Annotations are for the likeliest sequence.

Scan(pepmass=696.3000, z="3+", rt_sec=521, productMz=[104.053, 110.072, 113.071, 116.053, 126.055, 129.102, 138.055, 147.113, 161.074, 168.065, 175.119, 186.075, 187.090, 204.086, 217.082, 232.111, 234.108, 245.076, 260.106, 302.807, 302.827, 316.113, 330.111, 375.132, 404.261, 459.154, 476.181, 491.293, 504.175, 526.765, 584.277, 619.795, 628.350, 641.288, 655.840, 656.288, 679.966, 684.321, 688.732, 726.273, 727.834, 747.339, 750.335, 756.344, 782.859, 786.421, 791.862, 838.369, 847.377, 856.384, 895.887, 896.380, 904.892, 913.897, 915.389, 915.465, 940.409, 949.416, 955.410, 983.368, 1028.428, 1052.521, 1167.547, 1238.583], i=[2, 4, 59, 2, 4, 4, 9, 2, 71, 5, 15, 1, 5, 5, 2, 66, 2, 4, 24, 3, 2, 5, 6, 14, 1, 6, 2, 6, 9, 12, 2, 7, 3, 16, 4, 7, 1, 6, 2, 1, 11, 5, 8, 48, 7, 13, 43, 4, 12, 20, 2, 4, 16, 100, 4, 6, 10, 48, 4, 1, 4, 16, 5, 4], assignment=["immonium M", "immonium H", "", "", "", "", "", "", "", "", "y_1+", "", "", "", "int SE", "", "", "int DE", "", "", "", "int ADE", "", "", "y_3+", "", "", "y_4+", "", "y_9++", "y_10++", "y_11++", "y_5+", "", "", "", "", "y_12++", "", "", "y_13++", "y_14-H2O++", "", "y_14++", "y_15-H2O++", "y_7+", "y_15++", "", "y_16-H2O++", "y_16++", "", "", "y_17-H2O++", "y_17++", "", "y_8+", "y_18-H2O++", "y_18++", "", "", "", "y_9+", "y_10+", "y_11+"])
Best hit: (+42.01)-M(+15.99)ADEAGSEADHEGTHSTKR
P(correct): 90%
Next best: n/a
Elemental formula: C81H127N27O36S
Theoretical neutral mass: 2085.8658 Da
Error: +5.9 ppm
Share of listed intensity explained: 54%
Bond coverage: 16 of 18
Observed mass: 2085.878 Da
Order not shown by the fragments: G13-T14, T17-K18

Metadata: The origin of the sample is Homo sapiens. Sample conditions: material: blood plasma; clinical group: obesity; extract: undepleted plasma digest. Digestion: trypsin. Fragmentation method: HCD.